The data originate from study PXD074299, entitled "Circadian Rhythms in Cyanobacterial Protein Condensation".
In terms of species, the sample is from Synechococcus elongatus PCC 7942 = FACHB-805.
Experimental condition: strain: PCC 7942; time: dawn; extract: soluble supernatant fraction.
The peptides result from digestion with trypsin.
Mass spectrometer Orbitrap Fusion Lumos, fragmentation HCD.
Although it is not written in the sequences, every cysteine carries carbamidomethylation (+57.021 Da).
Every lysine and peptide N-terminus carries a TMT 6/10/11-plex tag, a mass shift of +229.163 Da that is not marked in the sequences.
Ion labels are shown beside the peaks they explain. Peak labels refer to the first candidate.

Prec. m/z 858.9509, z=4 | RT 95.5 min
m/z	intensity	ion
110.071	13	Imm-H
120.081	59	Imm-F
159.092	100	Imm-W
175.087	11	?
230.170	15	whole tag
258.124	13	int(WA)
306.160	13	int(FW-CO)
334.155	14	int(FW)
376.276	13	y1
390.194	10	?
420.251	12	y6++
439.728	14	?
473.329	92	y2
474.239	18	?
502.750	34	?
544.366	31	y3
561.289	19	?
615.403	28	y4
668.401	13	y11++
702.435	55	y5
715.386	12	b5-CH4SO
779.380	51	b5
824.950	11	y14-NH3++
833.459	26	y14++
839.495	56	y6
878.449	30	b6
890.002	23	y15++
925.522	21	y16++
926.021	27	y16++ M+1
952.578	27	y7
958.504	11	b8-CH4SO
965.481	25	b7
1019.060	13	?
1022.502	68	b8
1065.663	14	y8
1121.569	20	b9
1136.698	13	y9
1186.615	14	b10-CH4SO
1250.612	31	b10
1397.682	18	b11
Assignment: M[Oxidation]ISSDVSGVEFWALNTDAQALLHSAAPK
Conf.: confident
Lower-ranked matches: none in contention
Mods: oxidation on M1
Chemical formula: C147[13C]8H244N36[15N]2O47S
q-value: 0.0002
Taxon: Synechococcus elongatus
Measured neutral mass: 3431.774 Da